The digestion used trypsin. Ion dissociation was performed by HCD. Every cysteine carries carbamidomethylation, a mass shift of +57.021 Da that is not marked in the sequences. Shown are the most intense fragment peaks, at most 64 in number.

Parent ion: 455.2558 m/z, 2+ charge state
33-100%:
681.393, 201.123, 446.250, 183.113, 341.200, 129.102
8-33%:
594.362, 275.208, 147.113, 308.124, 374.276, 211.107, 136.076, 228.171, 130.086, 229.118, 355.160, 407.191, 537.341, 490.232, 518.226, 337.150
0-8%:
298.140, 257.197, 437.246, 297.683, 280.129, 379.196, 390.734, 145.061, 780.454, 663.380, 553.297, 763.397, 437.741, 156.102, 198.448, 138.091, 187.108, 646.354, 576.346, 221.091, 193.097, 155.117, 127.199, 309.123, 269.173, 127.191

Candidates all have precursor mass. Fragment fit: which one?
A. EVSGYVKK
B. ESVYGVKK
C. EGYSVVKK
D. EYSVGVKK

Pick A, EVSGYVKK. Series b and y, matched ions: 13 for A, 8 for B, 6 for C and 6 for D.

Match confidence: 99%
Assigned peaks: 681.393 (y(6)+) | 201.123 (a(2)+) | 446.250 (p-H2O++) | 341.200 (y(6)++) | 129.102 (y(1)-H2O+) | 594.362 (y(5)+) | 275.208 (y(2)+) | 147.113 (y(1)+) | 308.124 (int SGY) | 374.276 (y(3)+) | 211.107 (b(2)-H2O+) | 136.076 (imm Y) | 228.171 (int VK) | 130.086 (y(1)-NH3+) | 229.118 (b(2)+) | 355.160 (b(4)-H2O+) | 407.191 (int VSGY) | 537.341 (y(4)+) | 518.226 (b(5)-H2O+) | 298.140 (b(3)-H2O+) | 257.197 (y(2)-H2O+) | 297.683 (y(5)++) | 390.734 (y(7)++) | 145.061 (int SG) | 780.454 (y(7)+) | 663.380 (y(6)-H2O+) | 763.397 (b(7)+) | 187.108 (int VS) | 221.091 (int GY) | 193.097 (int GY-CO) | 269.173 (y(4)++)